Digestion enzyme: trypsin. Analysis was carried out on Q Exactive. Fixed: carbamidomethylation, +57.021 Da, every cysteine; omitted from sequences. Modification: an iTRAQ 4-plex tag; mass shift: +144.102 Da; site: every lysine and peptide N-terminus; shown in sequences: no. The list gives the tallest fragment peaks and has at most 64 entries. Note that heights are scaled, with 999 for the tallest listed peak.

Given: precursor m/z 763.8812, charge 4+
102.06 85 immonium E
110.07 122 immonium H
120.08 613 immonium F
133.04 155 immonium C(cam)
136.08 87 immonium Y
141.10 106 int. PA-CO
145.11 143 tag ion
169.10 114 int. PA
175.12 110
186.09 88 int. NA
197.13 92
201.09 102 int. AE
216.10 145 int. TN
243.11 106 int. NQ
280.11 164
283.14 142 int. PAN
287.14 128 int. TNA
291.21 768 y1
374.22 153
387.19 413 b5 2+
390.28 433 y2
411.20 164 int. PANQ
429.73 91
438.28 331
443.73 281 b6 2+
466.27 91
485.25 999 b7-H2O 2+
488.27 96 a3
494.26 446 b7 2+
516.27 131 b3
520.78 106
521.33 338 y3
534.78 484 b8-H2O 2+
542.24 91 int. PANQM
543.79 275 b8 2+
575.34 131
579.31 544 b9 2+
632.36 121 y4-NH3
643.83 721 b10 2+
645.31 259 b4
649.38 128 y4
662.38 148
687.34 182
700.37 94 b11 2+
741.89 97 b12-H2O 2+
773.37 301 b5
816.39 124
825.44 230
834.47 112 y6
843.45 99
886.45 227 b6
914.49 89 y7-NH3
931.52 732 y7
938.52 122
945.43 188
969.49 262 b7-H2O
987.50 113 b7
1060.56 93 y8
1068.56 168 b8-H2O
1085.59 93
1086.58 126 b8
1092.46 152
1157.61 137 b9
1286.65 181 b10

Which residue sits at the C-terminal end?
K (lysine).

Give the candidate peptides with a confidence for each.
  AYHEQLTVAEITNACFEPANQMVK, 0.99

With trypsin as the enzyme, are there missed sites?
Zero.

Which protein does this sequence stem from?
Tubulin alpha-1C chain (Tuba1c, P68373), residues 281 to 304.

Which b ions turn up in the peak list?
b3, b4, b5, b6, b7, b8, b9, b10 and b11.

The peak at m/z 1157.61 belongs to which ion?
The m/z 1157.61 peak is b9, meaning the first 9 residues (AYHEQLTVA), charge 1+.